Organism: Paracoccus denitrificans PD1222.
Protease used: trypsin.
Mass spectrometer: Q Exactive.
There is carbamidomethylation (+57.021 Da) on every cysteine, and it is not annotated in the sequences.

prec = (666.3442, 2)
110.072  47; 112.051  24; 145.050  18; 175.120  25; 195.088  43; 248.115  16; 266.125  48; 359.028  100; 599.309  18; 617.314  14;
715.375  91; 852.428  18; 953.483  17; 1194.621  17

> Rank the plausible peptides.
HGALTHPAGSLDR
Probability correct: 99%

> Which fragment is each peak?
715.375 is y7, 266.125 is b3, 110.072 is Imm-H, 195.088 is b2, 175.120 is y1, 599.309 is b6-H2O, 852.428 is y8, 1194.621 is y12, 953.483 is y9, 248.115 is b3-H2O, 617.314 is b6

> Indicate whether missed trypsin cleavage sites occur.
No site was missed.

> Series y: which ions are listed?
y1, y7, y8, y9 and y12.